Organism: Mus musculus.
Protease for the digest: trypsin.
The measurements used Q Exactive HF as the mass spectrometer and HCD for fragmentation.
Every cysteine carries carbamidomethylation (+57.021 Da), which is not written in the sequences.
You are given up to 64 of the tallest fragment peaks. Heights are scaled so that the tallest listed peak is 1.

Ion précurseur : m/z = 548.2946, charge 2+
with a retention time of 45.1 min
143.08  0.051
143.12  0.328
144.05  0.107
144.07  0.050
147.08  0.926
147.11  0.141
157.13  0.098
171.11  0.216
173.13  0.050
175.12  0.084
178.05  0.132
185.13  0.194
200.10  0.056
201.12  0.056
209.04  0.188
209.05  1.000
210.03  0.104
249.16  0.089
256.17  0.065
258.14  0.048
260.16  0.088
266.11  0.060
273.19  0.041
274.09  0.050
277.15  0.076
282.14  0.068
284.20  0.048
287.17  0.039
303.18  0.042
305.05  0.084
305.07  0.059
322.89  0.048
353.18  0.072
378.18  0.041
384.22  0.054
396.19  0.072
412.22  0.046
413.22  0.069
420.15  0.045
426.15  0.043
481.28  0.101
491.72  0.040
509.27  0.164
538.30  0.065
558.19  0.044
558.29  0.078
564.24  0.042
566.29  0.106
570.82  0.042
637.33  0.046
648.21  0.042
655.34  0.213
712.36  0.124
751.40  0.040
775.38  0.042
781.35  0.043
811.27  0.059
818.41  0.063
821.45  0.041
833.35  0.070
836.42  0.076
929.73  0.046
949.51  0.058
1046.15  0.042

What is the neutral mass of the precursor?
1094.575 Da; that is (m/z − 1.00728) times 2.

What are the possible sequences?
LAAQGPPSGGLQ
Conf.: 99%

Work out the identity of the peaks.
147.08 → y1
157.13 → a2
185.13 → b2
256.17 → b3
260.16 → y2
282.14 → int(PPS)
384.22 → b4
396.19 → int(PPSGG)
412.22 → int(PSGGL)
509.27 → int(PPSGGL)
538.30 → b6
558.29 → y6
637.33 → y7-H2O
655.34 → y7
712.36 → y8
818.41 → b10-H2O
836.42 → b10
949.51 → b11